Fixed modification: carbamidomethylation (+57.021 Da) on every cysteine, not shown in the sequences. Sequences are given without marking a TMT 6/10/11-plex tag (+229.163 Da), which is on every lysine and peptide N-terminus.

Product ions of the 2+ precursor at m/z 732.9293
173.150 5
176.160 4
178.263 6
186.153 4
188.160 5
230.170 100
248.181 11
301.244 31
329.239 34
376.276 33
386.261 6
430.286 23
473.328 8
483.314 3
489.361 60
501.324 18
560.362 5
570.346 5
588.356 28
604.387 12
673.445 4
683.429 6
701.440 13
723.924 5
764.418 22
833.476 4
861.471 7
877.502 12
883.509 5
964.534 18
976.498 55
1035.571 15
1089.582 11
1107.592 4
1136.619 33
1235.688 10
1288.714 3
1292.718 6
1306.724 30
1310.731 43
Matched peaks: {"230.17": "whole tag", "301.24": "a1+", "329.24": "b1+", "376.28": "y1+", "430.29": "b2+", "473.33": "a3+", "483.31": "b3-H2O+", "489.36": "y2+", "501.32": "b3+", "560.36": "a4+", "570.35": "b4-H2O+", "588.36": "b4+", "604.39": "y3+", "673.45": "a5+", "683.43": "b5-H2O+", "701.44": "b5+", "723.92": "precursor-H2O++", "764.42": "y4+", "833.48": "a6+", "861.47": "b6+", "877.50": "y5+", "964.53": "y6+", "976.50": "b7+", "1035.57": "y7+", "1089.58": "b8+", "1136.62": "y8+"}
Potential peptides:
1. VTASLCDLK (secure)
Modifications: only the fixed ones; Theoretical neutral mass: 1463.8423 Da; Mass error: +1.2 ppm; Explained intensity: 80%; Measured neutral mass: 1463.844 Da

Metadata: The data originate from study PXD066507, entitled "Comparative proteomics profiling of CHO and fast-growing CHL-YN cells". The sample material stems from Cricetulus griseus. The sample: tmt channels: CHO-K1-IgG cells, CHL-YN-IgG cells, lung tissue (triplicates); fraction: 12. Proteolysis was carried out with trypsin. The mass spectrometer used was Orbitrap Fusion Lumos, with HCD as the fragmentation method.